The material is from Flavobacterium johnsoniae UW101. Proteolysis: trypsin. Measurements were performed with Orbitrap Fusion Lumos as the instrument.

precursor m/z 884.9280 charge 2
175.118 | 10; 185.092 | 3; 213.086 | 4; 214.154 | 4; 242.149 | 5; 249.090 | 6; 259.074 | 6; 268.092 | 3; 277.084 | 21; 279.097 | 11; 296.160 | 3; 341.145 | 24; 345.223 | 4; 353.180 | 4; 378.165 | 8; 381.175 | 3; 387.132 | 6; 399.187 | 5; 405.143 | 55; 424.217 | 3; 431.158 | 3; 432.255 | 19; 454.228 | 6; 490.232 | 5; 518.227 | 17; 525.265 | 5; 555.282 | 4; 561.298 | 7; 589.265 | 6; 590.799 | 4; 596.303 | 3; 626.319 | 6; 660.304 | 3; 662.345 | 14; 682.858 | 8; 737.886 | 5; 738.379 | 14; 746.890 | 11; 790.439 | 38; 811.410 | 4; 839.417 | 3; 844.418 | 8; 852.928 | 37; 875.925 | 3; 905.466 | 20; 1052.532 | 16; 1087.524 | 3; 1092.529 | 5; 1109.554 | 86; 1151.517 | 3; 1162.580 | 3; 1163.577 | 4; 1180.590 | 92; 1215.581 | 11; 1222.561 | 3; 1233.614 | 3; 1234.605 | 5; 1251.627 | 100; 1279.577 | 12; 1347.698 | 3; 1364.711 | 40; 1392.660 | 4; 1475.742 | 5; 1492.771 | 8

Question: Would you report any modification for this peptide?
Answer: Yes. Modification(s): oxidation on M1.

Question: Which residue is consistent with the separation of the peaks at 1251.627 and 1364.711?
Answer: It works out to 113.084, which fits leucine or isoleucine (L/I) (residue mass 113.084).

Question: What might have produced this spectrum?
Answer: M(+15.99)EQLAAGFDKTESGLR (confidence 99%)

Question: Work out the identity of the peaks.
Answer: y1 (175.118); b2-CH4SO (213.086); internal-QL-CO (214.154); internal-QL (242.149); a2 (249.090); b2-H2O (259.074); b2 (277.084); b3-CH4SO (341.145); y3 (345.223); b3-H2O (387.132); b3 (405.143); y4 (432.255); b4-CH4SO (454.228); a4 (490.232); b4 (518.227); b5-CH4SO (525.265); y10++ (555.282); y5 (561.298); b5 (589.265); y11++ (590.799); b6-CH4SO (596.303); y12++ (626.319); b6 (660.304); y6 (662.345); y13++ (682.858); y14-H2O++ (737.886); y14-NH3++ (738.379); y14++ (746.890); y7 (790.439); y15++ (811.410); prec-CH4SO++ (852.928); prec-H2O++ (875.925); y8 (905.466); y9 (1052.532); y10-NH3 (1092.529); y10 (1109.554); y11-H2O (1162.580); y11-H2O iso1 (1163.577); y11 (1180.590); y12-H2O (1233.614); y12-NH3 (1234.605); y12 (1251.627); y13-NH3 (1347.698); y13 (1364.711); y14-NH3 (1475.742); y14 (1492.771)
Probably co-isolated: YDVLGADDQEM(+15.99)ELKK/2 at m/z 885.41, with b2 (279.097); b3 (378.165); y9 (1151.517); y10 (1222.561); y11 (1279.577); y12 (1392.660)